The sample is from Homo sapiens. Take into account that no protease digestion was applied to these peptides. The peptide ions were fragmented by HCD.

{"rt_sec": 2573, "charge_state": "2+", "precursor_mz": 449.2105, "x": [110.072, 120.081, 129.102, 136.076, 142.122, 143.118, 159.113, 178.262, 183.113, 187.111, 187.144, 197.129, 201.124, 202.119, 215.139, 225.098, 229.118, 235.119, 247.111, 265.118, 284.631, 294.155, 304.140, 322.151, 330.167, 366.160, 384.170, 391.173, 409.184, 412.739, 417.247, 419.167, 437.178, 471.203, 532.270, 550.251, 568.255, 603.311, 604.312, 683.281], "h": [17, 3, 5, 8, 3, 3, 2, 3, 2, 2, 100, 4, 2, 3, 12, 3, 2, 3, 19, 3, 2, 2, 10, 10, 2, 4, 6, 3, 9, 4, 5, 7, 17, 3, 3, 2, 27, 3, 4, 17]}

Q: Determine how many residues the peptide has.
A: Residue count: 8.

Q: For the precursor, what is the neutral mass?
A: Mass (neutral) 896.406 Da, computed as (m/z − 1.00728) × 2.

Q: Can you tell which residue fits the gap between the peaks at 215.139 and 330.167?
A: gap=115.028; residue=aspartate (D); residue mass=115.027

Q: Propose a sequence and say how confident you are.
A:
#1 TIDPSHPM, probability 99%

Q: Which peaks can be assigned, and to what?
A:
110.072  imm(H)
187.144  a(2)
197.129  b(2)-H2O
201.124  int. ID-CO
215.139  b(2)
225.098  int. SH
229.118  int. ID
235.119  int. HP
247.111  y(2)
284.631  y(5)++
304.140  int. PSH-H2O
322.151  int. PSH
330.167  b(3)
366.160  y(3)-H2O
384.170  y(3)
437.178  int. DPSH
471.203  y(4)
568.255  y(5)
683.281  y(6)

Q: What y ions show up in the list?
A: y2, y3, y4, y5 and y6.

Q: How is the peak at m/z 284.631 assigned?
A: Identity of m/z 284.631: y(5)++ - the last 5 residues (PSHPM), charge 2+.